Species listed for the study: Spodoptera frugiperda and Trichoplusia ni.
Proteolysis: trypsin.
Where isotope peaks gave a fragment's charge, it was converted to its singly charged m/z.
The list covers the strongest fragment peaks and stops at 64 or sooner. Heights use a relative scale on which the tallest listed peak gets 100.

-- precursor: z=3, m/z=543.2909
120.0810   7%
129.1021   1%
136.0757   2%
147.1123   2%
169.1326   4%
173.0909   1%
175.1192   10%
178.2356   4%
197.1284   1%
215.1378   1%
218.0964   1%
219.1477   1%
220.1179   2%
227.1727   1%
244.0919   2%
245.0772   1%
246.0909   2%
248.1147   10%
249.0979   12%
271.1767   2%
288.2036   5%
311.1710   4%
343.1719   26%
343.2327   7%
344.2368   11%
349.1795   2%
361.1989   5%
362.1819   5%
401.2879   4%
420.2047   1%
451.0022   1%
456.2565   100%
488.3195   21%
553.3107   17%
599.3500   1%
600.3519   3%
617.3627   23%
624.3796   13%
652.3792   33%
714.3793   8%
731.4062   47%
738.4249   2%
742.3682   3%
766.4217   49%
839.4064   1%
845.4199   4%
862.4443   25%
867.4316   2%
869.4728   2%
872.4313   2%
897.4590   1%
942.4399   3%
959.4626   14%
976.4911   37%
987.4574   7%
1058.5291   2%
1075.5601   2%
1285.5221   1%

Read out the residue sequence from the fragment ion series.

The precursor is at m/z 543.2909, its charge is 3+, and its neutral mass is 1626.851 Da.

Reading from the C-terminal end, the y series starts at water plus a proton (19.018):
y1 175.1192: +156.1014 = R
y2 288.2036: +113.0844 = L/I
y3 401.2879: +113.0843 = L/I
y4 488.3195: +87.0316 = S
y5 617.3627: +129.0432 = E
y6 731.4062: +114.0435 = N
y7 862.4443: +131.0381 = M
y8 976.4911: +114.0468 = N
y9 1075.5601: +99.0690 = V
Gap from the last y ion to MH+: 552.30 = unidentified residues

b series, read from the N-terminus, starting from a proton (1.007):
b 343.1719: +342.1646 = tentatively R + W, order unknown
b 456.2565: +113.0846 = L/I
b 553.3107: +97.0542 = P
b 652.3792: +99.0685 = V
b 766.4217: +114.0425 = N
b 897.4590: +131.0373 = M

So far the sequence reads <342.1646>LPVNMNESLLR, with masses in place of the unread parts. L is written for L/I.

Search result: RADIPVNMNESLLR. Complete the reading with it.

342.1646: RAD, 342.165 by calculation
Calculated mass 1626.851 Da; observed 1626.851 Da.

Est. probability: 99%
What each peak is: 169.1326 = internal PV-28 | 175.1192 = y1 | 197.1284 = internal PV | 218.0964 = internal NM-28 | 220.1179 = b4-17^2 | 244.0919 = internal NE | 246.0909 = internal NM | 271.1767 = y2-17 | 288.2036 = y2 | 311.1710 = internal PVN | 343.1719 = b3 | 401.2879 = y3 | 456.2565 = b4 | 488.3195 = y4 | 553.3107 = b5 | 599.3500 = y5-18 | 617.3627 = y5 | 624.3796 = a6 | 652.3792 = b6 | 714.3793 = y6-17 | 731.4062 = y6 | 738.4249 = a7 | 766.4217 = b7 | 845.4199 = y7-17 | 862.4443 = y7 | 869.4728 = a8 | 897.4590 = b8 | 959.4626 = y8-17 | 976.4911 = y8 | 1058.5291 = y9-17 | 1075.5601 = y9